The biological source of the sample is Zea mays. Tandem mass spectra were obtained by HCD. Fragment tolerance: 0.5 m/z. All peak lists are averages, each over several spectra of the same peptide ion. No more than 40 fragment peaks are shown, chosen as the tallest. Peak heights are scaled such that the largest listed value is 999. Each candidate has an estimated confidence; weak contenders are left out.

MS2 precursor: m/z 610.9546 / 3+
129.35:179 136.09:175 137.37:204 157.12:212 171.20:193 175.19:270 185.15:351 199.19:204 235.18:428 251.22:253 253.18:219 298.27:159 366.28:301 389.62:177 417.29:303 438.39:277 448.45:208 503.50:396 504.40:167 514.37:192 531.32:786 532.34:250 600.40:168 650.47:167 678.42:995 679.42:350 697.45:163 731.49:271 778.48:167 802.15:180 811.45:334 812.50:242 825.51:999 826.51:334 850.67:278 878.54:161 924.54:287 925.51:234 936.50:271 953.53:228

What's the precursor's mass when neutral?
Evaluating 3 × (m/z − 1.00728) gives 1829.842 Da.

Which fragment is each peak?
{"175.19": "y_1", "417.29": "y_3", "531.32": "y_4", "678.42": "y_5", "825.51": "y_6", "953.53": "y_7", "802.15": "y_12²⁺", "850.67": "y_13²⁺", "731.49": "b_6", "878.54": "b_7", "157.12": "y_1-H2O", "514.37": "y_4-NH3", "936.50": "y_7-NH3", "366.28": "b_3 or b_6²⁺", "532.34": "y_4 M+1", "679.42": "y_5 M+1", "826.51": "y_6 M+1"}

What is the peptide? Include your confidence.
MPHLHDFQFFNNQR (very strong, 99%)

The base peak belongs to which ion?
m/z: 825.51 | Ion: y_6 | Description: the last 6 residues (FFNNQR), charge 1+

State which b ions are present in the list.
b6 and b7.

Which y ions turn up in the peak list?
y1, y3, y4, y5, y6, y7, y12 and y13.